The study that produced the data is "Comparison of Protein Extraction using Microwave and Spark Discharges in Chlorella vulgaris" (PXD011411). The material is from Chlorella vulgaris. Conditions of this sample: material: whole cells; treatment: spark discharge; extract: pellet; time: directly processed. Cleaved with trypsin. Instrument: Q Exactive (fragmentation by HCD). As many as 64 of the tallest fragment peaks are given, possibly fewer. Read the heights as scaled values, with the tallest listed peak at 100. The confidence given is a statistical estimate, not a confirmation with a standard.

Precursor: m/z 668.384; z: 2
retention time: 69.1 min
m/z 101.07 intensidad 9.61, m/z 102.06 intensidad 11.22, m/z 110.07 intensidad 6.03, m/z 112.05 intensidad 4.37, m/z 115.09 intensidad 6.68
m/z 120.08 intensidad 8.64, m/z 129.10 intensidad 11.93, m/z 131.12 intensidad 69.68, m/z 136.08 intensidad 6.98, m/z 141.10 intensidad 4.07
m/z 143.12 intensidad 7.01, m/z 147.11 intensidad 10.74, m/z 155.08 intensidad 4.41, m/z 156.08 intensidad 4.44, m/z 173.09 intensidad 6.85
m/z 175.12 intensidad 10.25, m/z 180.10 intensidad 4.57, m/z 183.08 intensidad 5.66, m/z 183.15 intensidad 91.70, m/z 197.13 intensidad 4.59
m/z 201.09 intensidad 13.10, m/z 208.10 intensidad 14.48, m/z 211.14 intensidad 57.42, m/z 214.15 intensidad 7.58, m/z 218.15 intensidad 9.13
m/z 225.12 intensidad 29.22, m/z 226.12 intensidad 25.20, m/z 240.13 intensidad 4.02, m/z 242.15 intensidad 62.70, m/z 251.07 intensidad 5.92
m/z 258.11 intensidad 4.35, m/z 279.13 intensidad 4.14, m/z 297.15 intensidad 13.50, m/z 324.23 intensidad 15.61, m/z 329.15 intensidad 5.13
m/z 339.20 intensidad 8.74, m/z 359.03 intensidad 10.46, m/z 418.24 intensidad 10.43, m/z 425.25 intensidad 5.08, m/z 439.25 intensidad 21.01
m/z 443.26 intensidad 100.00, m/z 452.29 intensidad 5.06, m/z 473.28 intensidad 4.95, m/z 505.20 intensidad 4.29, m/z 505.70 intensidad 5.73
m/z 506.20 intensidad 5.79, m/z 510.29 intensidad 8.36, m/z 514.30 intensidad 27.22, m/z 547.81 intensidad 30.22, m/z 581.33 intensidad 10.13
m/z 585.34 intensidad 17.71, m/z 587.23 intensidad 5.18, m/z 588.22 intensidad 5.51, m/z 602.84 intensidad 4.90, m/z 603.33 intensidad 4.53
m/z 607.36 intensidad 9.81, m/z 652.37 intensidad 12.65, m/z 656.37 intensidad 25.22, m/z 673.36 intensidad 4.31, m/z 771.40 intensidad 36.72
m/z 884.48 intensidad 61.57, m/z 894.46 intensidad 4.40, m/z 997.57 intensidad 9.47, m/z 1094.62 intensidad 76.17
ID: LQPILDAAAPQAK (99%)
Mods: none
Chemical formula: C60H102N16O18
Calculated monoisotopic mass: 1334.7558 Da
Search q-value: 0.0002
Protein: SCP2 domain-containing protein (D9Q98_006258, A0A9D4TXB2)
Order not shown by the fragments: L1-Q2, P10-Q11
Ion assignments:
imm(Q): 101.07
y1-H2O: 129.10
y1: 147.11
int. PI-CO: 183.15
int. PI: 211.14
a2: 214.15
y2: 218.15
b2-NH3: 225.12
int. QP: 226.12
int. AAP: 240.13
b2: 242.15
int. DAA: 258.11
int. APQ: 297.15
int. PIL: 324.23
int. DAAA: 329.15
b3: 339.20
y4-H2O: 425.25
int. PILD: 439.25
y4: 443.26
b4: 452.29
int. PILDA: 510.29
y5: 514.30
y11++: 547.81
int. PILDAA: 581.33
y6: 585.34
y12-H2O++: 602.84
y12-NH3++: 603.33
y7: 656.37
y8: 771.40
y9: 884.48
y10: 997.57
y11: 1094.62